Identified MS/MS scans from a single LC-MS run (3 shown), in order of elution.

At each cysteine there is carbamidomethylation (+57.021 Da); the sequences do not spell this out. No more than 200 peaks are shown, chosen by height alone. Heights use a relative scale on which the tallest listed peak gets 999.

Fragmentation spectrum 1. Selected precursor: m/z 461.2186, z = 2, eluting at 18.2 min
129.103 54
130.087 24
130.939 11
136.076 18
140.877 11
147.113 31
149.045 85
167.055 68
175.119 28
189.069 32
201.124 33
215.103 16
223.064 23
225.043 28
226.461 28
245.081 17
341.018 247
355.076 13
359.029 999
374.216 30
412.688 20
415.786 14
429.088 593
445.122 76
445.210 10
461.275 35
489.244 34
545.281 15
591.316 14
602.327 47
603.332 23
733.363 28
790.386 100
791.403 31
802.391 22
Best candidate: MGMLDAQR (90%)
PTMs: none
Fragment assignments:
- 175.119: y1
- 189.069: b2
- 374.216: y3
- 489.244: y4
- 602.327: y5
- 603.332: y5 M+1
- 733.363: y6
- 790.386: y7

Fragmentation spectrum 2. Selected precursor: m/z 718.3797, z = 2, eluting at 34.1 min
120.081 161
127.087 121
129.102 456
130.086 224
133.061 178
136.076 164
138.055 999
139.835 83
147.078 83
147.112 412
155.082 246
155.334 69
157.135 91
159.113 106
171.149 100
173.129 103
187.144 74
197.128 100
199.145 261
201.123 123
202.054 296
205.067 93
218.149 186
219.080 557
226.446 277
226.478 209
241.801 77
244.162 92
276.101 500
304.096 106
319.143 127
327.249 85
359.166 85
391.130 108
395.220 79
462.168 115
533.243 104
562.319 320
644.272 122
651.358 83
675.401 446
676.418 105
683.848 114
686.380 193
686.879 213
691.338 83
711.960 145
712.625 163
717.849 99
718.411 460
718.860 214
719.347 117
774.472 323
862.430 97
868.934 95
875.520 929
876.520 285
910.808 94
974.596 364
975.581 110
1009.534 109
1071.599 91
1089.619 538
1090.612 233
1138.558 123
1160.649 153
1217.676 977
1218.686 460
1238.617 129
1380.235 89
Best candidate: AM(+15.99)GADVTVLSQSLK (99%)
PTMs: oxidation on M2
Fragment assignments:
- 129.102: y1-H2O
- 130.086: y1-NH3
- 147.112: y1
- 155.082: b2-CH4SO
- 173.129: internal VT-CO
- 201.123: internal VT
- 219.080: b2
- 276.101: b3
- 391.130: internal M(+15.99)GAD
- 462.168: b5
- 562.319: y5
- 644.272: b7-H2O
- 675.401: y6
- 686.380: p-CH4SO++
- 686.879: p-CH4SO++ M+1
- 774.472: y7
- 875.520: y8
- 876.520: y8 M+1
- 974.596: y9
- 1071.599: y10-H2O
- 1089.619: y10
- 1160.649: y11
- 1217.676: y12
- 1218.686: y12 M+1

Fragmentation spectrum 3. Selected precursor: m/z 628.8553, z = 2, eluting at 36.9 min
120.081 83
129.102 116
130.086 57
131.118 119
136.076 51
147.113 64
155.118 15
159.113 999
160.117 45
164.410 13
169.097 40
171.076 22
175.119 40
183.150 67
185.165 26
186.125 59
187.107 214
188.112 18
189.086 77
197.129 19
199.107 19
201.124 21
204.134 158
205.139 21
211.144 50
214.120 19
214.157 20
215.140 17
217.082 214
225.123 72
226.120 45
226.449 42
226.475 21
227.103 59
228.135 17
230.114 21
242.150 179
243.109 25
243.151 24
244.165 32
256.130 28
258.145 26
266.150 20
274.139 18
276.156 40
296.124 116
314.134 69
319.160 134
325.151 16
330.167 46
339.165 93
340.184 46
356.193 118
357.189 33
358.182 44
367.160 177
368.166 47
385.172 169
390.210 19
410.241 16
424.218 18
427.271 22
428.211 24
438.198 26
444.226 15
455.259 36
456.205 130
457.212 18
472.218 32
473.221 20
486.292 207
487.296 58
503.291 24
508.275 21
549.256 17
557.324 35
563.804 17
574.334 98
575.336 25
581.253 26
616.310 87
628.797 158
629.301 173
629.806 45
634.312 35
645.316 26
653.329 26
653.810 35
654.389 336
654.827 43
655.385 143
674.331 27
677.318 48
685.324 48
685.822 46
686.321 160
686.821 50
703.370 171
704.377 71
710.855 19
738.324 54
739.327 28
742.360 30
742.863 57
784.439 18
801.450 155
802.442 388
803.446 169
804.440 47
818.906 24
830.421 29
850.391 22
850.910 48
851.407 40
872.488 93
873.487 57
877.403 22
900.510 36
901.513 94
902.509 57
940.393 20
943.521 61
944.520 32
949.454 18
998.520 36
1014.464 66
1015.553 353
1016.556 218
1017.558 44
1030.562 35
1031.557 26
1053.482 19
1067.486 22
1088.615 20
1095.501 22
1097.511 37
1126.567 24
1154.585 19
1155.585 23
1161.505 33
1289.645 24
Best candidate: LQNVVEALTNR (90%)
PTMs: none
Fragment assignments:
- 175.119: y1
- 214.157: a2
- 225.123: b2-NH3
- 242.150: b2
- 243.151: b2 M+1
- 339.165: b3-NH3
- 356.193: b3
- 390.210: y3
- 455.259: b4
- 503.291: y4
- 508.275: y9++
- 574.334: y5
- 575.336: y5 M+1
- 703.370: y6
- 704.377: y6 M+1
- 784.439: y7-H2O
- 802.442: y7
- 803.446: y7 M+1
- 901.513: y8
- 902.509: y8 M+1
- 998.520: y9-NH3
- 1015.553: y9
- 1016.556: y9 M+1
- 1017.558: y9 M+2

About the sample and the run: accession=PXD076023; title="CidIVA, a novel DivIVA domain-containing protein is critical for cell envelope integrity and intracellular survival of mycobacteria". Experimental condition: organism: Mycobacterium smegmatis; material: cell lysate immunoprecipitate; treatment: anti-FLAG pull-down; time: 12 h growth. The peptides come from proteins digested with trypsin. Mass spectrometer orbitrap, fragmentation HCD.